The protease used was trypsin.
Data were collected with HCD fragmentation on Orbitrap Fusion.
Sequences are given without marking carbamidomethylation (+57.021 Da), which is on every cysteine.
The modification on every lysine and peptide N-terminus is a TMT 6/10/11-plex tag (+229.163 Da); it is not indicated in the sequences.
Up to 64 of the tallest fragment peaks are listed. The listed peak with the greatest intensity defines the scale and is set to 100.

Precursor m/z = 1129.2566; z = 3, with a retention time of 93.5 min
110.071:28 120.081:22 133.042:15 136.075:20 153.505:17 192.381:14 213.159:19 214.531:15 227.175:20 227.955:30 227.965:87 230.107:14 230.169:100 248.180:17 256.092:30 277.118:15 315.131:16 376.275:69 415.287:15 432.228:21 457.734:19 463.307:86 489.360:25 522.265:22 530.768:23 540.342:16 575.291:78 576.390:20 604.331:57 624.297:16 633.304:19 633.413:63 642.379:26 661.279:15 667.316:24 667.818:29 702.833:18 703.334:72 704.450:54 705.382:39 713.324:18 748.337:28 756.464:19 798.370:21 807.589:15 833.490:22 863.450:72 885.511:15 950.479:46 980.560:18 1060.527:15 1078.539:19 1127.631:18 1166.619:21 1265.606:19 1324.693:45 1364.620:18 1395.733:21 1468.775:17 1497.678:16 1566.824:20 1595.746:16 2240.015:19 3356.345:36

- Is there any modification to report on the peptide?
  Yes - oxidation on M2.

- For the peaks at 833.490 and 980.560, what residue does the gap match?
  Between the peaks lies a gap of 147.070, matching phenylalanine (F), for which the residue mass is 147.068.

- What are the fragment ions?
  376.275 (y1); 463.307 (y2); 576.390 (y3); 633.413 (y4); 704.450 (y5); 833.490 (y6); 980.560 (y7); 1166.619 (y9); 1324.693 (y11); 1395.733 (y12); 604.331 (b3); 705.382 (b4); 863.450 (b6); 950.479 (b7); 1078.539 (b8); 1060.527 (b8-H2O); 315.131 (internal QAD); 120.081 (imm. F); 133.042 (imm. C(cam)); 230.169 (cleaved tag)

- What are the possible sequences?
  NM(+15.99)ITGTSQADCAVLIVAAGTGEFEAGISK
Confidence: 99%
Alternatives: nothing close

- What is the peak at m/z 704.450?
  The peak at m/z 704.450 is y5: the last 5 residues (AGISK), charge 1+.